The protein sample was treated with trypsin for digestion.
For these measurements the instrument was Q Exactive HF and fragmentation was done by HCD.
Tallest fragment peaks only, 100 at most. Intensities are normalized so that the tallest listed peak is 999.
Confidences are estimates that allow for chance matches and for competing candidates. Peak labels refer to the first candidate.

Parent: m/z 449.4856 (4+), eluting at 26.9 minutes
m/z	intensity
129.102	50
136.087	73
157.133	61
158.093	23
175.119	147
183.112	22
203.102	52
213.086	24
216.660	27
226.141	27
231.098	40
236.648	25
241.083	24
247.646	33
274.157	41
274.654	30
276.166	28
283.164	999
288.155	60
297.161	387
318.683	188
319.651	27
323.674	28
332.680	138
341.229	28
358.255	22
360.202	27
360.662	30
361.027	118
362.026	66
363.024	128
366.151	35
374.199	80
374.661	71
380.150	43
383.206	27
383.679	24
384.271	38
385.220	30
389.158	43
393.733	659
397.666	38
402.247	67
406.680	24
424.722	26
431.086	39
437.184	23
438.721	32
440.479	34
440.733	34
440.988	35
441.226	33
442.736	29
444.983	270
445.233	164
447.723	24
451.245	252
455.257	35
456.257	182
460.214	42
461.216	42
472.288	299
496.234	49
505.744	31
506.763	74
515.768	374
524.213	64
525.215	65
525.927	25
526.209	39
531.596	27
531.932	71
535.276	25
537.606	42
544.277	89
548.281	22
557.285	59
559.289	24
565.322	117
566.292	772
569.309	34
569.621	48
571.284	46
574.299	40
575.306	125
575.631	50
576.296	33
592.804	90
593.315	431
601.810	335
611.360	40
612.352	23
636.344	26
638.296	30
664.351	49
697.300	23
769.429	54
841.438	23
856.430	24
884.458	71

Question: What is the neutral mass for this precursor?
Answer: That works out to 1793.913 Da: (m/z − 1.00728) × 4.

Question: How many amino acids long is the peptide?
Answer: Residue count: 16.

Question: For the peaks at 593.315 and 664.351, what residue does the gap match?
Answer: Gap 71.036: alanine (A), residue mass 71.037.

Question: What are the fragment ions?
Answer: 157.133 a2, 158.093 y1-NH3, 175.119 y1, 203.102 internal-TE-CO, 213.086 internal-TE-H2O, 231.098 internal-TE, 236.648 y4(2+), 276.166 y2, 288.155 b5-H2O(2+), 297.161 b5(2+), 323.674 b6-H2O(2+), 332.680 b6(2+), 341.229 b3, 374.199 b7-H2O(2+), 383.206 b7(2+), 385.220 y7-NH3(2+), 393.733 y7(2+), 438.721 b8-H2O(2+), 442.736 y8-NH3(2+), 444.983 p-H2O(4+), 445.233 p-NH3(4+), 447.723 b8(2+), 451.245 y8(2+), 455.257 y4-NH3, 456.257 b4, 472.288 y4, 496.234 b9-H2O(2+), 506.763 y9-H2O(2+), 515.768 y9(2+), 537.606 y14(3+), 557.285 y10-H2O(2+), 565.322 a5, 566.292 y10(2+), 575.306 y15(3+), 592.804 y11-H2O(2+), 593.315 b5, 601.810 y11(2+), 611.360 y5-NH3, 664.351 b6, 769.429 y7-NH3, 884.458 y8-NH3

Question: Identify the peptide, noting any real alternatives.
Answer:
- ALRDHATEDGTRPVTR	firm, 99%

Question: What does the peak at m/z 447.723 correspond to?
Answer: What appears at m/z 447.723 is b8(2+), namely the first 8 residues (ALRDHATE), charge 2+.